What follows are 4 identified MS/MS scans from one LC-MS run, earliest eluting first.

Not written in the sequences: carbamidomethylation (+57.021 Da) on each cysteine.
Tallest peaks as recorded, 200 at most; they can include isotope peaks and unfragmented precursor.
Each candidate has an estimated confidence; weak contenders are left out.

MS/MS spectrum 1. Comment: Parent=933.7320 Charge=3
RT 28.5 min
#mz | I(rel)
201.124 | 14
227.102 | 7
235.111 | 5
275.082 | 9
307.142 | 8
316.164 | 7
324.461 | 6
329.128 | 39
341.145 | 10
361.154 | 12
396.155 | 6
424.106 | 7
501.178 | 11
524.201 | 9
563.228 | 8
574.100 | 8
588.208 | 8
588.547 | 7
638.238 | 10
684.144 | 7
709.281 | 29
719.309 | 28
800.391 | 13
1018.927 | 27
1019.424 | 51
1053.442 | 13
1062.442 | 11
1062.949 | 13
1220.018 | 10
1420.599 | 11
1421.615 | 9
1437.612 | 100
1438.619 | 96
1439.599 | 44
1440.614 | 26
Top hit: TVCPAFSPENCVPGTEKTDANGCCK (good)
Modified residues: only the fixed ones
Formula: C113H179N33O42S4
Order not fixed by the main ion series: T1-V2, P4-F6, P8-V12, P13-E16, K17-D19, G22-C23, C24-K25
Fragment annotation: b2 201.124, int(PE) 227.102, int(NC) 275.082, y2 307.142, int(PAF) 316.164, int(CPA) 329.128, int(PEN) 341.145, b3 361.154, int(PENC) 501.178, y4 524.201, y5 638.238, y6 709.281, y13²⁺ 719.309, y18²⁺ 1018.927, y18²⁺+i 1019.424, y9 1053.442, y19²⁺ 1062.442, y19²⁺+i 1062.949, y22²⁺ 1220.018, y13 1437.612, y13+i 1438.619

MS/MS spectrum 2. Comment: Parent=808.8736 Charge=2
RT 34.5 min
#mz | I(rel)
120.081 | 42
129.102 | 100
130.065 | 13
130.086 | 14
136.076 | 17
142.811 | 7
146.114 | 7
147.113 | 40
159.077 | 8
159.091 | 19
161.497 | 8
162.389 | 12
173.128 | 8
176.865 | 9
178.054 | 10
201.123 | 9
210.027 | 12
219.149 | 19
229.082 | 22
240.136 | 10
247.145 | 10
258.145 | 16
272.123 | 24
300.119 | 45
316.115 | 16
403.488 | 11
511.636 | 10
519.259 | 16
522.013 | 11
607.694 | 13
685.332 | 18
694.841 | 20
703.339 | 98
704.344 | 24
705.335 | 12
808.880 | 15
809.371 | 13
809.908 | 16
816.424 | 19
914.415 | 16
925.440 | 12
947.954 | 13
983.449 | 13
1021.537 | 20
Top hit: (ac)-ADAEDEKLPSGWEK (good)
Modified residues: acetylation on the N-terminus
Formula: C70H105N17O27
Order not fixed by the main ion series: A1-D2, E4-K7, P9-S10, G11-E13
Fragment annotation: y1-H2O 129.102, y1-NH3 130.086, y1 147.113, imm(W) 159.091, b2 229.082, y2-H2O 258.145, a3 272.123, b3 300.119, int(DAE) 316.115, y4 519.259, y6-H2O 685.332, y12²⁺ 694.841, y6 703.339, y6+i 704.344, precursor²⁺ 808.880, y7 816.424, b8 914.415

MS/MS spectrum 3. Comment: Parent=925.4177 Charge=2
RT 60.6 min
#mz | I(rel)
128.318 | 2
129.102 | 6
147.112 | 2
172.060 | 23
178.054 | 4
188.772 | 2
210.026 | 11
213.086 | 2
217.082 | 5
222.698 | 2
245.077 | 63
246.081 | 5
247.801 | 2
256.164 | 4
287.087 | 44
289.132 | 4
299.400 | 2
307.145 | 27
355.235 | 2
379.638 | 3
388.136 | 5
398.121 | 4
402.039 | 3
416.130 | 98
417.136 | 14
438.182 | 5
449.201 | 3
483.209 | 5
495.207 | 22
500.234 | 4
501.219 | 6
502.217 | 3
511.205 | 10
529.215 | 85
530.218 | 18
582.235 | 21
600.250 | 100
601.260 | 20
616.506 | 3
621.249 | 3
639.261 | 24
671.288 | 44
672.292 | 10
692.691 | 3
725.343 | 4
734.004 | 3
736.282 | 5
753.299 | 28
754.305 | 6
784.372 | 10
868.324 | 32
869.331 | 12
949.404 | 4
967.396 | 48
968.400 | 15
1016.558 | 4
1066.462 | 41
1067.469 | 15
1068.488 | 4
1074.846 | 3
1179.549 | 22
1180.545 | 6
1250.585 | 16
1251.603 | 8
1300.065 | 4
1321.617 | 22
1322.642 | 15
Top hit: (ac)-EDEIAALVVDNGSGMCK (firm)
Modified residues: acetylation on the N-terminus
Formula: C75H124N20O30S2
Order not fixed by the main ion series: none
Fragment annotation: y1-H2O 129.102, y1 147.112, b1 172.060, int(DE-CO) 217.082, int(DE) 245.077, int(DE)+i 246.081, int(IAA) 256.164, b2 287.087, y2-H2O 289.132, y2 307.145, int(AALV) 355.235, a3 388.136, b3-H2O 398.121, b3 416.130, b3+i 417.136, y3 438.182, y4 495.207, a4 501.219, b4-H2O 511.205, b4 529.215, b4+i 530.218, y5 582.235, b5 600.250, y6-H2O 621.249, y6 639.261, b6 671.288, b6+i 672.292, y7-NH3 736.282, y7 753.299, y7+i 754.305, b7 784.372, y8 868.324, y8+i 869.331, y9 967.396, y9+i 968.400, y10 1066.462, y10+i 1067.469, y11 1179.549, y11+i 1180.545, y12 1250.585, y13 1321.617

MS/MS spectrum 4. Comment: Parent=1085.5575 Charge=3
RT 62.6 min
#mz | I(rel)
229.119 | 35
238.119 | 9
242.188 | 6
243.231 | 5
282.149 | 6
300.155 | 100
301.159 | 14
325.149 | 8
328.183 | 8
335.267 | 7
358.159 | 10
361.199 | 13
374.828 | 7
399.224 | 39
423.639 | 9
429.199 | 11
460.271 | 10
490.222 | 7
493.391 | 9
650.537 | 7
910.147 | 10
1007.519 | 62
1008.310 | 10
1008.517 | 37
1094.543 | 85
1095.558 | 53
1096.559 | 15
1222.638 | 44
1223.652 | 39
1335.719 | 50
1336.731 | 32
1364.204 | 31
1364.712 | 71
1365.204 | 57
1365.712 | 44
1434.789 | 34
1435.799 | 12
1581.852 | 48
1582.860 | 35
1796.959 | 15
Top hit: AVEVEPSASFLNTNDVFVLKSPTAMFVWR (good)
Modified residues: none
Formula: C150H228N36O43S
Order not fixed by the main ion series: A1-E3, P6-V16, P22-F26, W28-R29
Fragment annotation: int(VE) 229.119, int(LK) 242.188, b3-H2O 282.149, b3 300.155, b3+i 301.159, int(EVE) 358.159, y2 361.199, b4 399.224, y3 460.271, y8 1007.519, y8+i 1008.517, y9 1094.543, y10 1222.638, y11 1335.719, y11+i 1336.731, y24²⁺ 1364.204, y24²⁺+i 1364.712, y24²⁺+2i 1365.204, y24²⁺+3i 1365.712, y12 1434.789, y12+i 1435.799, y13 1581.852, y13+i 1582.860

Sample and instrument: Organism of origin: Salmo salar. The study tested how diets with graded levels of black soldier fly larvae meal or paste, replacing part of the protein of a fishmeal and plant protein control diet, affect gut health, immune response and the skin mucus proteome of pre-smolt Atlantic salmon. Seven diets (two controls, three larvae meal levels, two larvae paste levels) were fed to triplicate tanks for seven weeks, and skin mucus from three fish per diet was analysed by label-free proteomics. Sample conditions: material: skin mucus; time: 7 weeks of feeding. Proteins were digested with trypsin. The fragmentation method was HCD, and the measurements were made on Q Exactive.